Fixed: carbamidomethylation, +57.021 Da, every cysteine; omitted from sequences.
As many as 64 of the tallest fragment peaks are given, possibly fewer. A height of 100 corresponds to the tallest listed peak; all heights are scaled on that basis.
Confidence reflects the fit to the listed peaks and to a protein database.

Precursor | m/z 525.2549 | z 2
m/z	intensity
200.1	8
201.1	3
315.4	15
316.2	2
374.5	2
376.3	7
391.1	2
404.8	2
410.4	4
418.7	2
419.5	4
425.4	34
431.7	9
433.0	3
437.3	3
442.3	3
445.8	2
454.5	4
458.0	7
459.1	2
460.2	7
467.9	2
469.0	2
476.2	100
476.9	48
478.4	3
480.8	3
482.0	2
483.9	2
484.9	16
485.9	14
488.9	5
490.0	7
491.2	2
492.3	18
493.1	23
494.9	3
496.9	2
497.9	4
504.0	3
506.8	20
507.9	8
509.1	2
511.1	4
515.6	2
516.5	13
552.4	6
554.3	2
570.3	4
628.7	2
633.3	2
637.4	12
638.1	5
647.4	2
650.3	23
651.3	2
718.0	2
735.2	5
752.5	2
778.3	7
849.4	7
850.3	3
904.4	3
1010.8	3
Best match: AEAKPGT(+79.97)PAK
Probability: 0.99
Modifications: phosphorylation on T7
Molecular formula: C42H73N12O17P
Monoisotopic mass: 1048.4954 Da
Mass error: -0.2 ppm
Matched intensity: 45%
Bond coverage: 5 of 9
From protein: Nucleolar and coiled-body phosphoprotein 1 (Nolc1, E9Q5C9)
Organism: Mus musculus
Neutral mass: 1048.495 Da
Order not fixed by the main ion series: A1-E2, P5-G6, P8-K10
Ion assignments:
mz,ion
315.4,y3
650.3,y6
778.3,y7
849.4,y8
425.4,y8^2
554.3,b6
735.2,b7
200.1,y2-18
552.4,y6-98
633.3,y6-17
637.4,b7-98
476.2,parent-98^2
516.5,parent-18^2
651.3,y6 iso1
850.3,y8 iso1

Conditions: The biological material was derived from Mus musculus. The sample: run type: fraction series; material: testis; extract: phosphopeptides, SCX-IMAC enrichment; fraction: 9. The proteins had been digested by trypsin. Peptides were fragmented with CID and the spectra were recorded on LTQ Orbitrap. Fragment m/z values are accurate only to about 0.5.